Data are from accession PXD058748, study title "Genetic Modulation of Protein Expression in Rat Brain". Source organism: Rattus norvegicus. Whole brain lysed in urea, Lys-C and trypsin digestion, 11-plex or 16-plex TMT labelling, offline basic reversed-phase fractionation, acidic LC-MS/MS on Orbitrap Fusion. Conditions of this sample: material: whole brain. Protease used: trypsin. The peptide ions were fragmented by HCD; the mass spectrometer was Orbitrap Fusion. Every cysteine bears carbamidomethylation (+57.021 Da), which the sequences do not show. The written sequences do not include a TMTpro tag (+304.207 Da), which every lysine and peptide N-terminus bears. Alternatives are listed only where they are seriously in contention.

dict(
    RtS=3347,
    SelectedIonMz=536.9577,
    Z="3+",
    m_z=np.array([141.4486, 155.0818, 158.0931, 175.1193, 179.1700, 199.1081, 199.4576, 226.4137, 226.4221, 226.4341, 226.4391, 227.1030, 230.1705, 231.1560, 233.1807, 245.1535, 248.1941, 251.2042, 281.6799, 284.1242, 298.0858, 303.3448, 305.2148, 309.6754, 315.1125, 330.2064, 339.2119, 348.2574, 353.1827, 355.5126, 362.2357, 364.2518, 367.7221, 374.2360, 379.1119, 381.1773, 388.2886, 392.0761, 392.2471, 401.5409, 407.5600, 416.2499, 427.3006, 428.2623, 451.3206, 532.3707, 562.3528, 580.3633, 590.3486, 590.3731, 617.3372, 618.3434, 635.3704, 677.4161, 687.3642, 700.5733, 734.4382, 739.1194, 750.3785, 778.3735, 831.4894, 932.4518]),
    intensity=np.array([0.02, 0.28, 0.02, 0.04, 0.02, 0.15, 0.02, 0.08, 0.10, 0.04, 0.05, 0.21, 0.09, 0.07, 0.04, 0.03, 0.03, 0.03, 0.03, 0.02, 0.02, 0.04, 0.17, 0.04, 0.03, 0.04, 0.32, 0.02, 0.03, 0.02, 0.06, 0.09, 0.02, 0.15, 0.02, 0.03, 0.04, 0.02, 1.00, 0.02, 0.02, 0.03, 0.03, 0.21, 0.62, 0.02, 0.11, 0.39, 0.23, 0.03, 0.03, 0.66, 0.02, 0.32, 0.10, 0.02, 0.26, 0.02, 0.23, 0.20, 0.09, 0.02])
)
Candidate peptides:
1) SPECPGPEK: 0.99
PTMs: only the fixed ones; Molecular formula: C57[13C]14H115N13[15N]4O22S; Calculated monoisotopic mass: 1607.8474 Da; Mass error: +2.4 ppm; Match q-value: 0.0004; From protein: Fetuin-B (Fetub, Q9QX79); Neutral mass: 1607.851 Da
Labelled peaks:
m/z 155.08: PG internal
m/z 199.11: PE-CO internal
m/z 227.10: PE internal
m/z 281.68: y_2-H2O^2+
m/z 284.12: GPE internal
m/z 305.21: tag ion
m/z 315.11: CPG internal
m/z 330.21: y_3-H2O^2+
m/z 339.21: y_3^2+
m/z 364.25: a_1
m/z 367.72: y_4^2+
m/z 381.18: PGPE internal
m/z 392.25: b_1
m/z 416.25: y_5^2+
m/z 451.32: y_1
m/z 562.35: y_2-H2O
m/z 580.36: y_2
m/z 590.35: a_3
m/z 618.34: b_3
m/z 677.42: y_3
m/z 734.44: y_4
m/z 750.38: a_4
m/z 778.37: b_4
m/z 831.49: y_5
m/z 932.45: b_6